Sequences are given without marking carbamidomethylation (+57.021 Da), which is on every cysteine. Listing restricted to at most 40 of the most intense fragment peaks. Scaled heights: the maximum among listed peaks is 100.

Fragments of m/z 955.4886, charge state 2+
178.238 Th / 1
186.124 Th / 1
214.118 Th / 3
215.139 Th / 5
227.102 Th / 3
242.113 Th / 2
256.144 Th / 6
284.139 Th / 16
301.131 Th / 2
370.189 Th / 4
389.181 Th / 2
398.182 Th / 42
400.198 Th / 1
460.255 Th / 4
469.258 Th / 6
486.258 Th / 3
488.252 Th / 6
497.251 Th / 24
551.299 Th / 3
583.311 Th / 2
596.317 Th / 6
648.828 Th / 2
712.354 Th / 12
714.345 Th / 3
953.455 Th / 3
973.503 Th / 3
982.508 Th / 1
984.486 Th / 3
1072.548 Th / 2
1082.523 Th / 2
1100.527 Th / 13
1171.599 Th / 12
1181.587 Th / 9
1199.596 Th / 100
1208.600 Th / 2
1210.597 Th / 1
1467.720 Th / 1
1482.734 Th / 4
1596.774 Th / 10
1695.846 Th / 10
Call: KLDEPEPGSFVPWNVVP [near certain, 99%]
Modified residues: none; Molecular formula: C90H132N20O26; Theoretical neutral mass: 1908.9622 Da; Precursor error: +0.3 ppm; Explained intensity: 90%; Bond coverage: 10 of 16; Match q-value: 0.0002; Species: Trichoplusia ni; Measured neutral mass: 1908.963 Da; Stretches of unproven order: K1-E4, P7-S9, V16-P17
Labelled peaks: 186.124 NV-CO internal, 214.118 NV internal, 215.139 y2, 227.102 EP internal, 242.113 PGS internal, 256.144 PW-CO internal, 284.139 PW internal, 301.131 WN internal, 389.181 PGSF internal, 398.182 PWN internal, 400.198 WNV internal, 486.258 b4, 488.252 PGSFV internal, 497.251 VPWN internal, 583.311 b5, 596.317 PWNVV internal, 648.828 b12++, 712.354 b6, 953.455 b9, 1082.523 b10-H2O, 1100.527 b10, 1171.599 a11, 1181.587 b11-H2O, 1199.596 b11, 1482.734 b13, 1596.774 b14, 1695.846 b15

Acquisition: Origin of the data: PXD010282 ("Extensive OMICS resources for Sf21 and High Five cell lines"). Organisms in this study: Spodoptera frugiperda and Trichoplusia ni. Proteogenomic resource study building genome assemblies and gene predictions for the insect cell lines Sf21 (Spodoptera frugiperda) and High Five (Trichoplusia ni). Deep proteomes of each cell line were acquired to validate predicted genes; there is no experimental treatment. Experimental condition: strain: High Five; material: cells; extract: tryptic peptides, high pH reversed-phase prefractionated; method: MaxQuant Andromeda peak list, HCD FTMS. Digest: trypsin. The software merged each recognised isotope cluster into one peak at charge 1.